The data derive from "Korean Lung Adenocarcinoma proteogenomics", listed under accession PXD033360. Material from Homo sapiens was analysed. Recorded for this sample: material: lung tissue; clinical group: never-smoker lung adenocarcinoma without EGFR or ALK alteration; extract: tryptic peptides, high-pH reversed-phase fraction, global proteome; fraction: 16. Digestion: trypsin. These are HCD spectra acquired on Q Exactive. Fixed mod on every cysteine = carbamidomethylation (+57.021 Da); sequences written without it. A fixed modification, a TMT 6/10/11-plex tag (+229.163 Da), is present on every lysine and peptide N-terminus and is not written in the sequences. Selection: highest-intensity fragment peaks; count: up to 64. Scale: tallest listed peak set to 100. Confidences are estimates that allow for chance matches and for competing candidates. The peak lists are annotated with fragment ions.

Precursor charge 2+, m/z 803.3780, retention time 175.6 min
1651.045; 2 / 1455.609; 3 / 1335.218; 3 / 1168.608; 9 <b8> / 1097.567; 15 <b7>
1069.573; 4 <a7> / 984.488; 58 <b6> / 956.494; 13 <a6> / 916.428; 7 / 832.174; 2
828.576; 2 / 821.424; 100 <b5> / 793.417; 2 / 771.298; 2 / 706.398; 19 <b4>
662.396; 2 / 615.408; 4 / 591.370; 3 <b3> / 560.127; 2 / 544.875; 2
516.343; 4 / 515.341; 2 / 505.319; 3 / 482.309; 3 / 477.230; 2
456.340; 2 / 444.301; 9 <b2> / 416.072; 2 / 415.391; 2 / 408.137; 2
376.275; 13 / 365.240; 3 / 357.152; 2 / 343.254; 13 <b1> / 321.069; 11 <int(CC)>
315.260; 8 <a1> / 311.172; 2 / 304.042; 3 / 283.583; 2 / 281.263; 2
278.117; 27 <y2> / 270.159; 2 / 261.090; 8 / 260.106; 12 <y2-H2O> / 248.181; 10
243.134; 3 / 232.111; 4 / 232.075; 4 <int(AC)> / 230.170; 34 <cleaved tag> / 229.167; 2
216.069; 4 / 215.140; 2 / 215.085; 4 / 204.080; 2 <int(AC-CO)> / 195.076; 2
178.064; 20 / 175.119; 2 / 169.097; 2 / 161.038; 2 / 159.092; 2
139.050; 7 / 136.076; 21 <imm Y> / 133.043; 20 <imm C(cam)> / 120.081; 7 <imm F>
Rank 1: ITFDDYIACCV (confidence 0.99)
Mods: only the fixed ones; Elemental formula: C68[13C]4H109N14[15N]O22S2; Theoretical neutral mass: 1604.7418 Da; Backbone bonds with an ion: 9 of 10; Taxon: Homo sapiens; Neutral mass: 1604.741 Da